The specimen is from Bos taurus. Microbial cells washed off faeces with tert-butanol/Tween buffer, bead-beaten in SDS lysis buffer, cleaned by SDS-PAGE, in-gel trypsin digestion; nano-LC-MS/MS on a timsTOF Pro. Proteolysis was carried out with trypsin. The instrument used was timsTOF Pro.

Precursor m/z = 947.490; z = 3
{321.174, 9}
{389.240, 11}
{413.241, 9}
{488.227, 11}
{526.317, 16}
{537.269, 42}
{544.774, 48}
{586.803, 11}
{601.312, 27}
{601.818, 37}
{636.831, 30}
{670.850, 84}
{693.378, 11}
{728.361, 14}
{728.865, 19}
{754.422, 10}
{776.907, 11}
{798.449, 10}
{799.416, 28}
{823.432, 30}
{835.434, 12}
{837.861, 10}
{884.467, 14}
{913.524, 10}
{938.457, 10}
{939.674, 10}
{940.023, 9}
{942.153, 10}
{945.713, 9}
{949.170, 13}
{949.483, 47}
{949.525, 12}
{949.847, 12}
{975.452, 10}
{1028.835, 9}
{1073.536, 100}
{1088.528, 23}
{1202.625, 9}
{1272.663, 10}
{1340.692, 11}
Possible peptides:
* LNNNGYEGIIIAIDPAVPEDETLIEK, probability 90%
Modifications: none
Elemental formula: C126H202N30O44
Theoretical neutral mass: 2839.4491 Da
Matched intensity: 42%
Protein match: Calcium-activated chloride channel regulator 1 (CLCA4, Q3SYU0)
Peak identities: 1073.536 -> y9, 670.850 -> y12++, 537.269 -> y9++, 1088.528 -> b10, 728.865 -> y13++ isotope, 728.361 -> y13++, 1340.692 -> y12, 389.240 -> y3, 586.803 -> y10++, 975.452 -> b9, 1272.663 -> b12, 413.241 -> internal EGII